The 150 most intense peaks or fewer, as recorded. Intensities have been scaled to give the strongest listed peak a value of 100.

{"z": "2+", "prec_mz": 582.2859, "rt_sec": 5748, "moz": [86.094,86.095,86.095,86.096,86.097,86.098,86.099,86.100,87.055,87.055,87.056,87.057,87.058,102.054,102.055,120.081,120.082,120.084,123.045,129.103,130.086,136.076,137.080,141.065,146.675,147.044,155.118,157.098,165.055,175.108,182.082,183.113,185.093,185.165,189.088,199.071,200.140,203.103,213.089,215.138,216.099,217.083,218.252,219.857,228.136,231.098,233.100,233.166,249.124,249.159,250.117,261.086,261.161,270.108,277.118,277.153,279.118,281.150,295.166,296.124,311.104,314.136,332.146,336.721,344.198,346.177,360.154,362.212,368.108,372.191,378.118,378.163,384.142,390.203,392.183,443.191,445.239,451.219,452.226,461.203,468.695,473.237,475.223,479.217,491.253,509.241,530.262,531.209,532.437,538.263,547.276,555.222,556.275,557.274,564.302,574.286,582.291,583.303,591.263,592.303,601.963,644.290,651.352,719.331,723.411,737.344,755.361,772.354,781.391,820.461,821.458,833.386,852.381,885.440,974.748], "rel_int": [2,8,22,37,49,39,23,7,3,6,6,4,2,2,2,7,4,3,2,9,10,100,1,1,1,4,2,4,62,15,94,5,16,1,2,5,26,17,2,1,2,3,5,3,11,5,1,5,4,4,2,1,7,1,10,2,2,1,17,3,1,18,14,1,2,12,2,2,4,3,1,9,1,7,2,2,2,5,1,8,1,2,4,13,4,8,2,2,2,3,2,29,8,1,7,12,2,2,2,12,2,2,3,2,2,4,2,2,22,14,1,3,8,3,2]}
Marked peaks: {"182.082": "y1 +Y", "295.166": "y2 +L", "203.103": "b2 +TT", "332.146": "b3 +E", "479.217": "b4 +F", "592.303": "b5 +L", "755.361": "b6 +Y", "277.153": "y2-H2O", "392.183": "y3-NH3", "185.093": "b2-H2O", "314.136": "b3-H2O", "461.203": "b4-H2O", "574.286": "b5-H2O", "737.344": "b6-H2O", "852.381": "b7-NH3", "175.108": "a2", "451.219": "a4", "564.302": "a5", "200.140": "int(NL-CO)", "213.089": "int(TE-H2O)", "228.136": "int(NL)", "231.098": "int(TE)", "233.166": "int(FL-CO)", "249.124": "int(EF-CO)", "261.161": "int(FL)", "277.118": "int(EF)", "372.191": "int(EFL-H2O)", "390.203": "int(EFL)", "491.253": "int(TEFL)", "538.263": "int(FLYN)", "86.096": "immonium L/I", "87.055": "immonium N", "102.055": "immonium E", "120.081": "immonium F", "136.076": "immonium Y", "137.080": "immonium Y iso1", "452.226": "a4 iso1"}
Peptide call: TTEFLYNLY [0.99]
Elemental formula: C56H78N10O17
Monoisotopic mass: 1162.5546 Da
Precursor error: +2.2 ppm
Matched intensity: 52%
Bonds covered: 7 of 8
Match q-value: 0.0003
Protein match: ATP-dependent 6-phosphofructokinase, liver type (PFKL, P17858)
Protein's organism: Homo sapiens
Neutral mass: 1162.557 Da
Stretches of unproven order: none

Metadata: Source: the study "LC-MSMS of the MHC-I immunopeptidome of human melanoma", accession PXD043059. Sample organism: Homo sapiens. Experimental condition: extract: MHC class I immunoprecipitated peptides. The peptides were not produced by a protease digestion step. The peptides were measured on orbitrap.